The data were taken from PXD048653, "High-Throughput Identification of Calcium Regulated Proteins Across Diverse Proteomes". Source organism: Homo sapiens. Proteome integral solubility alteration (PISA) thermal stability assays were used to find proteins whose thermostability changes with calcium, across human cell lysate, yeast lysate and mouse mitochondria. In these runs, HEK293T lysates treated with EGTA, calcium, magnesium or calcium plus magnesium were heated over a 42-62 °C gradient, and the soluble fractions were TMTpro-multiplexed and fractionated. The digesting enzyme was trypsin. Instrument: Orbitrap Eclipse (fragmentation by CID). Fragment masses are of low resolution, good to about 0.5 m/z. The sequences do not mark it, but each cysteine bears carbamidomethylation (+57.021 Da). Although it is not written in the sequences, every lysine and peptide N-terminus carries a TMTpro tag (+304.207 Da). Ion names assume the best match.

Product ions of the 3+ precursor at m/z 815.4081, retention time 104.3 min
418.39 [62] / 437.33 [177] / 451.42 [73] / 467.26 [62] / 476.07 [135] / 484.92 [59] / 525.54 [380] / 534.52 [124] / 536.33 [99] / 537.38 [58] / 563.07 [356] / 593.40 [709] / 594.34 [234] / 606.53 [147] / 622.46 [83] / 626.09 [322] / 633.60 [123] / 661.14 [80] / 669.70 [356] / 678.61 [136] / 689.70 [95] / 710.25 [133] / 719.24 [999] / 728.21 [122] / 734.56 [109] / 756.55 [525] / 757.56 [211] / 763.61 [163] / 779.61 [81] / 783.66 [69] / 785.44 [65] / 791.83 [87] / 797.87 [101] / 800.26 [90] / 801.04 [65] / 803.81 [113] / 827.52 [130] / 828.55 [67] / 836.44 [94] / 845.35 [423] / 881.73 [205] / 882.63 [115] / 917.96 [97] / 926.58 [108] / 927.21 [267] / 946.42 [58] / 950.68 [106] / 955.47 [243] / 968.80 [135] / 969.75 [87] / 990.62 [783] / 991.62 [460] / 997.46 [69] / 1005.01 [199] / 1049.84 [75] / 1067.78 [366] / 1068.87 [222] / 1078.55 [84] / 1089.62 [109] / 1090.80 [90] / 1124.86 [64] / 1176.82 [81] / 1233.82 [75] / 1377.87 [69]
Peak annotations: 437.33 y3 +M[Oxidation]DR | 536.33 y4 +V | 593.40 y5 +G | 756.55 y6 +Y | 827.52 y7 +A | 990.62 y8 +Y | 1089.62 y9 +V | 1176.82 y10 +S | 1233.82 y11 +G | 661.14 y12(2+) +S | 1377.87 y13 +G | 689.70 y13(2+) | 418.39 b1 +I | 633.60 b4 +SGA | 734.56 b5 +T | 881.73 b6 +F | 968.80 b7 +S | 484.92 b7(2+) | 1067.78 b8 +V | 1124.86 b9 +G | 563.07 b9(2+) | 606.53 b10(2+) +S | 678.61 b12(2+) +GS | 728.21 b13(2+) +V | 845.35 b15(2+) +YA | 926.58 b16(2+) +Y | 955.47 b17(2+) +G | 950.68 b7-H2O | 1049.84 b8-H2O | 626.09 b11-H2O(2+) | 669.70 b12-H2O(2+) | 719.24 b13-H2O(2+) | 534.52 a3 | 1005.01 b18(2+) or y20-H2O(2+) | 594.34 y5 isotope | 757.56 y6 isotope | 828.55 y7 isotope | 882.63 b6 isotope | 969.75 b7 isotope | 991.62 y8 isotope | 1068.87 b8 isotope | 1090.80 y9 isotope
Top candidate: ISGATFSVGSGSVYAYGVM[Oxidation]DR, 99%
Modified residues: oxidation on M19 | Theoretical neutral mass: 2443.2014 Da | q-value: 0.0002 | From protein: Proteasome subunit beta type-5 (PSMB5, P28074) | Protein's organism: Homo sapiens | Neutral mass: 2443.202 Da